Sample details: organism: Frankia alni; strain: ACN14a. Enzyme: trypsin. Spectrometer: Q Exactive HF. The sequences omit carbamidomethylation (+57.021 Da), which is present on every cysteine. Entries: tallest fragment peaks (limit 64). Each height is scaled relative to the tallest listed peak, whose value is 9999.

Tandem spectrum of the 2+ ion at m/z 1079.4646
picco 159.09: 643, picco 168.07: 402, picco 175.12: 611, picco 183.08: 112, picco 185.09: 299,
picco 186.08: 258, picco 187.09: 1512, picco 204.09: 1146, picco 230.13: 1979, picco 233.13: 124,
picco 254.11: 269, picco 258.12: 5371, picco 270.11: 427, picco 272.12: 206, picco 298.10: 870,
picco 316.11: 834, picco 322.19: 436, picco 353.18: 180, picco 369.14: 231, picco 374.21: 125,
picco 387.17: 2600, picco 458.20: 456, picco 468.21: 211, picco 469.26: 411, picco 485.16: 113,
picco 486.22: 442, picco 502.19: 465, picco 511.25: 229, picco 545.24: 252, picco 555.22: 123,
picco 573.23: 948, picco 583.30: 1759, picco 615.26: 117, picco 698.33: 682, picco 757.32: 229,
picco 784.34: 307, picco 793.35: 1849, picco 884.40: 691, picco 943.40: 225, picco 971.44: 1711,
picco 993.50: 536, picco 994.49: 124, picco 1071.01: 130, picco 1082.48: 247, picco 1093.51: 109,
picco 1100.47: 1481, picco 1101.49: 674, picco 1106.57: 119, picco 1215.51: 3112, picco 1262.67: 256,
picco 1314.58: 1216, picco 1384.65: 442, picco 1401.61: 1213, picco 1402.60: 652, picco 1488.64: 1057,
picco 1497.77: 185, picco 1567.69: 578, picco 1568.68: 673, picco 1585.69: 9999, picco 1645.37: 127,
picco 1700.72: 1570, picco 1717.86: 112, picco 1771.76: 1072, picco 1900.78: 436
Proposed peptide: AWEADPSSVDESWDNFFR (almost certain, 99%)
Elemental formula: C97H128N24O33; Error: +3.3 ppm; Measured neutral mass: 2156.915 Da
Labelled peaks:
picco 159.09: 643 <immonium W>, picco 168.07: 402 <unknown>, picco 175.12: 611 <y1>, picco 183.08: 112 <unknown>, picco 185.09: 299 <internal PS>,
picco 186.08: 258 <unknown>, picco 187.09: 1512 <unknown>, picco 204.09: 1146 <unknown>, picco 230.13: 1979 <a2>, picco 233.13: 124 <unknown>,
picco 254.11: 269 <internal PSS-18>, picco 258.12: 5371 <b2>, picco 270.11: 427 <unknown>, picco 272.12: 206 <internal PSS>, picco 298.10: 870 <internal EAD-18>,
picco 316.11: 834 <internal EAD>, picco 322.19: 436 <y2>, picco 353.18: 180 <unknown>, picco 369.14: 231 <unknown>, picco 374.21: 125 <unknown>,
picco 387.17: 2600 <b3>, picco 458.20: 456 <b4>, picco 468.21: 211 <unknown>, picco 469.26: 411 <y3>, picco 485.16: 113 <unknown>,
picco 486.22: 442 <internal PSSVD>, picco 502.19: 465 <unknown>, picco 511.25: 229 <unknown>, picco 545.24: 252 <a5>, picco 555.22: 123 <b5-18>,
picco 573.23: 948 <b5>, picco 583.30: 1759 <y4>, picco 615.26: 117 <internal PSSVDE>, picco 698.33: 682 <y5>, picco 757.32: 229 <b7>,
picco 784.34: 307 <y13-18^2>, picco 793.35: 1849 <y13^2>, picco 884.40: 691 <y6>, picco 943.40: 225 <unknown>, picco 971.44: 1711 <y7>,
picco 993.50: 536 <unknown>, picco 994.49: 124 <unknown>, picco 1071.01: 130 <unknown>, picco 1082.48: 247 <y8-18>, picco 1093.51: 109 <unknown>,
picco 1100.47: 1481 <y8>, picco 1101.49: 674 <unknown>, picco 1106.57: 119 <unknown>, picco 1215.51: 3112 <y9>, picco 1262.67: 256 <unknown>,
picco 1314.58: 1216 <y10>, picco 1384.65: 442 <unknown>, picco 1401.61: 1213 <y11>, picco 1402.60: 652 <unknown>, picco 1488.64: 1057 <y12>,
picco 1497.77: 185 <unknown>, picco 1567.69: 578 <y13-18>, picco 1568.68: 673 <y13-17>, picco 1585.69: 9999 <y13>, picco 1645.37: 127 <unknown>,
picco 1700.72: 1570 <y14>, picco 1717.86: 112 <unknown>, picco 1771.76: 1072 <y15>, picco 1900.78: 436 <y16>